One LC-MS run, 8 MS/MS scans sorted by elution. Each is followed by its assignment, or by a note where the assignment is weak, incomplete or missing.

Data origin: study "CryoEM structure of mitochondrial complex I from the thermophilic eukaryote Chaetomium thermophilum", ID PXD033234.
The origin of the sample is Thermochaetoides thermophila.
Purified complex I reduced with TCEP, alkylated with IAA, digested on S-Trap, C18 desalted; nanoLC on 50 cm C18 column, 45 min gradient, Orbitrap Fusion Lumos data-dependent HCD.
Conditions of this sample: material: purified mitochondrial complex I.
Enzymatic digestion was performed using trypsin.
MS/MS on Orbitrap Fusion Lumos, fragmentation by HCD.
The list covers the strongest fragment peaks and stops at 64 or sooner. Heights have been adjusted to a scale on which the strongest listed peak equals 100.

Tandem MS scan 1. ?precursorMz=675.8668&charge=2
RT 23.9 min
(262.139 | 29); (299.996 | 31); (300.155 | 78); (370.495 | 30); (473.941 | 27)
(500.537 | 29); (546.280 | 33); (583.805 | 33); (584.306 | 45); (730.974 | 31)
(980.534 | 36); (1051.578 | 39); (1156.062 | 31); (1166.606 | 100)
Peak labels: 262.139: y2, 980.534: y8, 1051.578: y9, 1166.606: y10, 583.805: y10^2+, 300.155: b3, 584.306: y10^2+ isotope
Leading candidate: AIDAAVKEYKDK
Chance of being right: 90%
Modified residues: none
Error: -0.0 ppm
Source protein: Vacuolar ATP synthase subunit e-like protein (CTHT_0012830, G0S198)
Protein positions: 151-162
Protein's organism: Chaetomium thermophilum
Observed mass: 1349.719 Da
Order taken from the database: A1-I2, A5-K10, D11-K12

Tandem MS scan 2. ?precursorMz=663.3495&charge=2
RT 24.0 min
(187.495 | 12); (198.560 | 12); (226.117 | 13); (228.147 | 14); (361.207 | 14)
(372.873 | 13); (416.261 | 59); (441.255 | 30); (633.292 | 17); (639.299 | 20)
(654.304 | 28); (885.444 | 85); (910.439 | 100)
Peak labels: 416.261: y3, 885.444: y7, 441.255: b4, 910.439: b8, 226.117: internal PQ
Leading candidate: GNLRPQEDQLR
Chance of being right: 60%
Observed mass: 1324.684 Da

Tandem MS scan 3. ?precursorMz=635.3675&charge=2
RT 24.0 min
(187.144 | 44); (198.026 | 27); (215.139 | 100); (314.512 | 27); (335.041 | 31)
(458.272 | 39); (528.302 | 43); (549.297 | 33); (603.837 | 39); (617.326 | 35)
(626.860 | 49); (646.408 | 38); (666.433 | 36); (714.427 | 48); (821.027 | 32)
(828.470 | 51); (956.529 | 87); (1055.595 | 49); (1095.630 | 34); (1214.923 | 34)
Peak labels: 458.272: y4, 714.427: y7, 828.470: y8, 956.529: y9, 1055.595: y10, 528.302: y10^2+, 215.139: b2, 187.144: a2, 626.860: precursor-NH3^2+
Leading candidate: TLVQNAGKSPVR
Chance of being right: 99%
Modified residues: none
Error: +0.3 ppm
Source protein: T-complex protein 1 subunit gamma (CTHT_0002430, G0RZC0)
Protein positions: 472-483
Protein's organism: Chaetomium thermophilum
Observed mass: 1268.720 Da
Order taken from the database: T1-L2, A6-K8, S9-R12

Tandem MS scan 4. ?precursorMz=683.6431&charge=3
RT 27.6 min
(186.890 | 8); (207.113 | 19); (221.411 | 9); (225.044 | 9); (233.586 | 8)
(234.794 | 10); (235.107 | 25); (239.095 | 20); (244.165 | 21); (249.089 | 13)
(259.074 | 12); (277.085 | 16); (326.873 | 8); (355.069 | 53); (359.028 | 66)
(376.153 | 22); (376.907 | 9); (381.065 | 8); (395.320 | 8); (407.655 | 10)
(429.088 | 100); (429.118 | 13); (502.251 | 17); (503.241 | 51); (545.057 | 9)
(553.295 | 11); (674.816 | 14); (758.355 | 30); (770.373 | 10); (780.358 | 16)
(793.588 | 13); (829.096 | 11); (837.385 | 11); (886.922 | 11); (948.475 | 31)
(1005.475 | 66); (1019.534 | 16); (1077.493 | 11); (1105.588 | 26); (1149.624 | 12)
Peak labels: 502.251: y4, 758.355: y13^2+, 837.385: y15^2+, 886.922: y16^2+, 277.085: b2, 376.153: b3, 259.074: b2-H2O, 249.089: a2
Leading candidate: M(+15.99)EVGTPAAC(+57.02)EDIKEPEEK
Chance of being right: 60%
Observed mass: 2047.907 Da

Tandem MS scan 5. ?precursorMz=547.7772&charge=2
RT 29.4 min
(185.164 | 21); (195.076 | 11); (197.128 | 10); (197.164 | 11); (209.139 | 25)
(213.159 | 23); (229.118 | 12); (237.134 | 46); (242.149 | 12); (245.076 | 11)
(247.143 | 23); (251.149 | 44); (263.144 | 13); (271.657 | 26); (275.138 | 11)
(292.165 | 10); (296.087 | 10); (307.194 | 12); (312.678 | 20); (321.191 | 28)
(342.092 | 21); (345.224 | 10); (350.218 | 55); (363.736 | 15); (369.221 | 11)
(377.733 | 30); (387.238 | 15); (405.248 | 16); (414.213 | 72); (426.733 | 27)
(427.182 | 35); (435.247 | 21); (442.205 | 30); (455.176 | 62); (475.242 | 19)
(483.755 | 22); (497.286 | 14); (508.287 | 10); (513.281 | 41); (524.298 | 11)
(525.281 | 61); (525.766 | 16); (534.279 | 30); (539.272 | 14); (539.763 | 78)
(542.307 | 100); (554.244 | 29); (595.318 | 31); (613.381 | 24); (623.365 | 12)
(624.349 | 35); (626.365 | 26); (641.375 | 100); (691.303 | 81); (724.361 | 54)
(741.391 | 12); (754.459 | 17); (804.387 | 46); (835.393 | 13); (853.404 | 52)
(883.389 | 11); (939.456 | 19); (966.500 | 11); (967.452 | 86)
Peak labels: 345.224: y3, 508.287: y4, 595.318: y5, 724.361: y6, 853.404: y7, 242.149: b3, 835.393: y7-H2O
Leading candidate: AGLEESYAVR
Chance of being right: 90%
Modified residues: none
Error: -0.5 ppm
Source protein: ER membrane protein complex subunit 1 (CTHT_0014680, G0S1S9)
Protein positions: 960-969
Protein's organism: Chaetomium thermophilum
Observed mass: 1093.540 Da
Order taken from the database: A1-L3, A8-R10

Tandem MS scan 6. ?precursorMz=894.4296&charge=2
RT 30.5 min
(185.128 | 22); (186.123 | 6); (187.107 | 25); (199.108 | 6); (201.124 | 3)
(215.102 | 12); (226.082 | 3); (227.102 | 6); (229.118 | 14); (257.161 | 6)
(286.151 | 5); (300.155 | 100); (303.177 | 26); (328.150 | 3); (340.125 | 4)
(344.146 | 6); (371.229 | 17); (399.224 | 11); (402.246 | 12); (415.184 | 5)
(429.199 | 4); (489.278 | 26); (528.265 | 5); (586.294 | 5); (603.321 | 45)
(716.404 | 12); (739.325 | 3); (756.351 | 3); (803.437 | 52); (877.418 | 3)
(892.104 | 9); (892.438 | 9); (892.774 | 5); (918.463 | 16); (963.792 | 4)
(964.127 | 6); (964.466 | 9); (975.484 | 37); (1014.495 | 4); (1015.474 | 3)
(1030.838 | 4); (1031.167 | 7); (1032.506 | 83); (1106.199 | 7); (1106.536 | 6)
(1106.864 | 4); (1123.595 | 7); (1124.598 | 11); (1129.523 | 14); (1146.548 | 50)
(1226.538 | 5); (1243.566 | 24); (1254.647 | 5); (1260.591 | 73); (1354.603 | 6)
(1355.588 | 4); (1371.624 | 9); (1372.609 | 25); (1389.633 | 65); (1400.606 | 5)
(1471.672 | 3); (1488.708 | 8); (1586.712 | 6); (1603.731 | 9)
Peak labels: 303.177: y2, 402.246: y3, 489.278: y4, 603.321: y5, 716.404: y6, 803.437: y7, 918.463: y8, 975.484: y9, 1032.506: y10, 1146.548: y11, 1260.591: y12, 1389.633: y13, 1488.708: y14, 1603.731: y15, 185.128: b2, 300.155: b3, 399.224: b4, 528.265: b5, 756.351: b7, 286.151: y2-NH3, 586.294: y5-NH3, 1014.495: y10-H2O, 1015.474: y10-NH3, 1129.523: y11-NH3, 1243.566: y12-NH3, 1371.624: y13-H2O, 1372.609: y13-NH3, 1471.672: y14-NH3, 1586.712: y15-NH3, 739.325: b7-NH3, 371.229: a4, 187.107: internal SV, 201.124: internal SI, 215.102: internal DV, 229.118: internal LD, 344.146: internal DVE
Leading candidate: ALDVENNGGDSINSVQR
Chance of being right: 99%
Modified residues: none
Error: +0.0 ppm
Source protein: Synaptobrevin homolog YKT6 (CTHT_0032860, G0S5G3)
Protein positions: 145-161
Protein's organism: Chaetomium thermophilum
Observed mass: 1786.845 Da
Order taken from the database: A1-L2, Q16-R17

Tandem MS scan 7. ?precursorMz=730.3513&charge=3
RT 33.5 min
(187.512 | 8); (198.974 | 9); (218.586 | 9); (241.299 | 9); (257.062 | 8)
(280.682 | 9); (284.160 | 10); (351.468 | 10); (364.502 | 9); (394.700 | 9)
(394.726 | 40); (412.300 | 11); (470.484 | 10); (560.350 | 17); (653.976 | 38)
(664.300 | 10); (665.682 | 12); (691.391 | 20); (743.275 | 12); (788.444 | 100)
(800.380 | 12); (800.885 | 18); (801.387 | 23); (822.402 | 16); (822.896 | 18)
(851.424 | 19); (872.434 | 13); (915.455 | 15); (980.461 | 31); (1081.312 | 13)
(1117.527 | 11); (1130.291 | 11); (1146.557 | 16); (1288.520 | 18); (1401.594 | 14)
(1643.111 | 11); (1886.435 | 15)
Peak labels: 560.350: y5, 280.682: y5^2+, 691.391: y6, 788.444: y7, 394.726: y7^2+, 822.402: y16^2+, 915.455: y18^2+, 1288.520: b14, 1401.594: b15, 822.896: y16^2+ isotope
Leading candidate: SASNSVGGHGFDGDIPMGLSKR
Chance of being right: 90%
Modified residues: none
Error: -0.5 ppm
Source protein: Exocyst complex component EXO84 (CTHT_0034630, G0S6E5)
Protein positions: 219-240
Protein's organism: Chaetomium thermophilum
Observed mass: 2188.032 Da
Order taken from the database: S1-N4, S5-V6, G7-D14, G18-R22

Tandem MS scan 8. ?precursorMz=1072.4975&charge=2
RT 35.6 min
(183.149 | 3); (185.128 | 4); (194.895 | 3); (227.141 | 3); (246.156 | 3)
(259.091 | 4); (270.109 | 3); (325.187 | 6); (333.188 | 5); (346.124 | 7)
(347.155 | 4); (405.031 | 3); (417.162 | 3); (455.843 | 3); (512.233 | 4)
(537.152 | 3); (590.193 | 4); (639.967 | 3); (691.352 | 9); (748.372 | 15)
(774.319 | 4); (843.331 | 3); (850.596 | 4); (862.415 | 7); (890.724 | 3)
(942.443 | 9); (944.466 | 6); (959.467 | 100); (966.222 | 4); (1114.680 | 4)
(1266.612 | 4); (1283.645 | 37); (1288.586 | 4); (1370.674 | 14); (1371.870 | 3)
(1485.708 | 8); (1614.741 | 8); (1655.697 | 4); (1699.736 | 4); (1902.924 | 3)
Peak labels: 246.156: y2, 333.188: y3, 691.352: y6, 748.372: y7, 862.415: y8, 959.467: y9, 1283.645: y12, 1370.674: y13, 1485.708: y14, 1614.741: y15, 185.128: b2, 774.319: b7, 942.443: y9-NH3, 1266.612: y12-NH3, 512.233: b5-H2O, 843.331: b8-H2O, 259.091: internal EE, 325.187: internal PLN, 346.124: internal SEE, 417.162: internal ASEE
Leading candidate: IASEEEDSPLNPNGPNFSAR
Chance of being right: 99%
Modified residues: none
Error: -0.6 ppm
Source protein: Putative ATP-binding cassette (ABC) transporter protein (CTHT_0046530, G0S9N5)
Protein positions: 130-149
Protein's organism: Chaetomium thermophilum
Observed mass: 2142.980 Da
Order taken from the database: I1-A2, S3-E5, P9-N11, P15-F17, A19-R20